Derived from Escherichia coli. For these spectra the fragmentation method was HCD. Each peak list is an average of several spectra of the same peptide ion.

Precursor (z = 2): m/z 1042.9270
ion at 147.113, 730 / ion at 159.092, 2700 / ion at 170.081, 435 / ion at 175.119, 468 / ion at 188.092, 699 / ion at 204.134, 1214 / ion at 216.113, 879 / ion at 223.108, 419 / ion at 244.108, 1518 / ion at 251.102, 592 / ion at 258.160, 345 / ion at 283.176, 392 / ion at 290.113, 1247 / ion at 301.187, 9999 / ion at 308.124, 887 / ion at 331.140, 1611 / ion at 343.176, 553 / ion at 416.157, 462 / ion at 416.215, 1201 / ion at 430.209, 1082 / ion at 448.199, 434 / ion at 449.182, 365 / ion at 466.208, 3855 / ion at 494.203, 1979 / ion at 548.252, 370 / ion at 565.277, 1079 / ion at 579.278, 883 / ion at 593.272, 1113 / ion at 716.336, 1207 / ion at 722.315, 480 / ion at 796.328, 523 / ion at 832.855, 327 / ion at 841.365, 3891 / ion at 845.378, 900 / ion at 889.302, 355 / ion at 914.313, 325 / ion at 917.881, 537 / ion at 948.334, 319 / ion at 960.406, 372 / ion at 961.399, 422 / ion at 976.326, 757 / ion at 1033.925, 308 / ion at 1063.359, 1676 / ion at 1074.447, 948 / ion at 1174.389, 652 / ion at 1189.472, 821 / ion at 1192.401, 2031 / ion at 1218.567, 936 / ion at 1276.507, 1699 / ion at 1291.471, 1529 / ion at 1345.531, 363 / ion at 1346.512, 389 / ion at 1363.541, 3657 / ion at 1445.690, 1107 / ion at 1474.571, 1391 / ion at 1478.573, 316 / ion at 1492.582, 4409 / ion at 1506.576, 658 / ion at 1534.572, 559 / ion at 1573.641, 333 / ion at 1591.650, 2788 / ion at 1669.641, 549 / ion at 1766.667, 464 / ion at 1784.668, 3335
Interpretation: YSGWVESSDNDEHYDPGK (confident, 99%)
Modifications: none
Formula: C90H121N23O35
Organism: Escherichia coli
Order taken from the database: none
Peak identities: 147.113 [y1] | 159.092 [imm(W)] | 204.134 [y2] | 216.113 [int(GW-CO)] | 223.108 [a2] | 244.108 [int(GW)] | 251.102 [b2] | 283.176 [y3-H2O] | 290.113 [b3-H2O] | 301.187 [y3] | 308.124 [b3] | 331.140 [int(SGW)] | 343.176 [int(GWV)] | 416.157 [int(HYD)] | 416.215 [y4] | 430.209 [int(SGWV)] | 466.208 [a4] | 494.203 [b4] | 565.277 [a5] | 579.278 [y5] | 593.272 [b5] | 716.336 [y6] | 722.315 [b6] | 796.328 [y14²⁺] | 845.378 [y7] | 917.881 [y16²⁺] | 960.406 [y8] | 961.399 [y17²⁺] | 1033.925 [precursor-H2O²⁺] | 1074.447 [y9] | 1189.472 [y10] | 1276.507 [y11] | 1345.531 [y12-H2O] | 1346.512 [y12-NH3] | 1363.541 [y12] | 1474.571 [y13-H2O] | 1478.573 [a13] | 1492.582 [y13] | 1506.576 [b13] | 1573.641 [y14-H2O] | 1591.650 [y14] | 1669.641 [b14] | 1766.667 [b15-H2O] | 1784.668 [b15]